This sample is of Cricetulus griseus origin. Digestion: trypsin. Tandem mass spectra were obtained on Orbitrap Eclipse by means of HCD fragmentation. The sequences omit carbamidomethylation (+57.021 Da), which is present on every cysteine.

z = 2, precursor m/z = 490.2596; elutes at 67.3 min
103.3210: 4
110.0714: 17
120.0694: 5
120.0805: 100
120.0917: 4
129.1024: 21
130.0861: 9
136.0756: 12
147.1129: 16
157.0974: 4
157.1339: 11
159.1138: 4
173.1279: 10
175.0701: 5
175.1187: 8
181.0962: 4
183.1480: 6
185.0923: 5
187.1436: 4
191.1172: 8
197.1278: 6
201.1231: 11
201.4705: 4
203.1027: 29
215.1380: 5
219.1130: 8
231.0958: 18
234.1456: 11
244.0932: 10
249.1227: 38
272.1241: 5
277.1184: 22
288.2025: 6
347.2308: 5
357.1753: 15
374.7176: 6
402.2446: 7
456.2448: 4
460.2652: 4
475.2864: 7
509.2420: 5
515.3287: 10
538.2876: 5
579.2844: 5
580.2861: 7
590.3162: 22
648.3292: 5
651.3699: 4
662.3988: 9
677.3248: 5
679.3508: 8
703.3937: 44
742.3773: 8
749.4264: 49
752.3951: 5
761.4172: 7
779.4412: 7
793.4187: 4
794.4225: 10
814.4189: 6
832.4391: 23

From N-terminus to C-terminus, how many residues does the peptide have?
Residues: 8.

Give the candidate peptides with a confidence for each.
1. FEIDQLSK [99%]

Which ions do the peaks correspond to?
147.11  y_1
234.15  y_2
347.23  y_3
475.29  y_4
590.32  y_5
703.39  y_6
832.44  y_7
277.12  b_2
129.10  y_1-H2O
130.09  y_1-NH3
814.42  y_7-H2O
249.12  a_2
173.13  internal-LS-CO
201.12  internal-LS
244.09  internal-DQ
357.18  internal-IDQ
120.08  F immonium